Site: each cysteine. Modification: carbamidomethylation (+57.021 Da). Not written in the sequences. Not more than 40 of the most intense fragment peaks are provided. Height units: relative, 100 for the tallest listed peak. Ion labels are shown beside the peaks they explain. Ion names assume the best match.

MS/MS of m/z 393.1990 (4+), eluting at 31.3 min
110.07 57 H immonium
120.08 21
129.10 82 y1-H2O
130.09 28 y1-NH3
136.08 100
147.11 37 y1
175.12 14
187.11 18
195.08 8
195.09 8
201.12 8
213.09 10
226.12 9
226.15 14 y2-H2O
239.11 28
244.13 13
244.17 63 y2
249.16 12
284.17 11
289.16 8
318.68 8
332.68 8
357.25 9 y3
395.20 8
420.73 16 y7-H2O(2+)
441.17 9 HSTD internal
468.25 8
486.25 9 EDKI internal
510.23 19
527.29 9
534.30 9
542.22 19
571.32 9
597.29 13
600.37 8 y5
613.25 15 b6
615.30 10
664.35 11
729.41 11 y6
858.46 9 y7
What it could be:
  ATHSTDVEEDKIPK (confidence 99%)
Modifications: none; Molecular formula: C66H108N18O26; Theoretical neutral mass: 1568.7682 Da; Precursor mass error: -0.8 ppm; Intensity explained: 48%; Bonds covered: 7 of 13; Observed mass: 1568.767 Da; Specificity: one end was not made by the enzyme

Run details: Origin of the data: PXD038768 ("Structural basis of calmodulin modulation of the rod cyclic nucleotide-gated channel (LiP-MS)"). The biological source of the sample is Bos taurus. Sample conditions: material: rod outer segment membranes. The protease here was trypsin. Precursors were fragmented using HCD; instrument: Orbitrap Exploris 480.